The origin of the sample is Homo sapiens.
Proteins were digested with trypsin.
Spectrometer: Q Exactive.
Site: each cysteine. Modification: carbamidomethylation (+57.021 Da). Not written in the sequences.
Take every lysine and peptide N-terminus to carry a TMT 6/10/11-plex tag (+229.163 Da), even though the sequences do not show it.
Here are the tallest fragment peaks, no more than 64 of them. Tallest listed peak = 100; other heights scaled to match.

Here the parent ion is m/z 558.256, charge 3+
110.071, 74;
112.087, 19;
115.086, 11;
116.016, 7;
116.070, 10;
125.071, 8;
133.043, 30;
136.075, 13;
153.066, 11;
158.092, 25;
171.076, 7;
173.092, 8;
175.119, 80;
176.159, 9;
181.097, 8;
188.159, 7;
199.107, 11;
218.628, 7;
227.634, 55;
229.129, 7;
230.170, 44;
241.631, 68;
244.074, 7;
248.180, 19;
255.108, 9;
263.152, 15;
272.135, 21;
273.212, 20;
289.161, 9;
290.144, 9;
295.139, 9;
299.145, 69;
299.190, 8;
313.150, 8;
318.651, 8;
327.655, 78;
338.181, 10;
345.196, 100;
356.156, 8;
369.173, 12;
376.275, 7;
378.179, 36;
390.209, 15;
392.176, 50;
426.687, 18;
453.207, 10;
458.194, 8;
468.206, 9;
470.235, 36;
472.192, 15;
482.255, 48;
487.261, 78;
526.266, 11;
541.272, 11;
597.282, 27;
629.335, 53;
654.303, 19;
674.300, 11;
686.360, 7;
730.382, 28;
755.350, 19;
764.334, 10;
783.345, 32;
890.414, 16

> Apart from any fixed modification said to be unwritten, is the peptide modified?
Yes, as follows: deamidation on N1.

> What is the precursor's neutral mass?
It is 1671.746 Da, since (m/z − 1.00728) × 3 gives that value.

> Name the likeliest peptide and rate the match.
N[Deamidated]HDGECTAAPTNR (confidence 99%)

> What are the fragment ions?
mz,ion
110.07,Imm-H
112.09,Imm-R-NH3
133.04,Imm-C(cam)
158.09,y1-NH3
173.09,internal-TA
175.12,y1
181.10,internal-PT-H2O
199.11,internal-PT
230.17,intact tag
241.63,b2²⁺
272.14,y2-NH3
289.16,y2
295.14,internal-PTN-H2O
299.15,b3²⁺
313.15,internal-PTN
318.65,b4-H2O²⁺
327.66,b4²⁺
345.20,b1
390.21,y3
392.18,b5²⁺
470.24,y4-NH3
472.19,b6²⁺
482.26,b2
487.26,y4
541.27,y5-NH3
597.28,b3
629.34,y6
654.30,b4
730.38,y7
755.35,a5
783.35,b5
890.41,y8

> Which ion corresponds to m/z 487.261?
The ion y4 accounts for m/z 487.261: the last 4 residues (PTNR), charge 1+.

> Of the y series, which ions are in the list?
y1, y2, y3, y4, y6, y7 and y8.

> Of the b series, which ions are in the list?
b1, b2, b3, b4, b5 and b6.

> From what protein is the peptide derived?
Nuclear pore complex protein Nup160 (NUP160, Q12769), residues 1161 to 1173.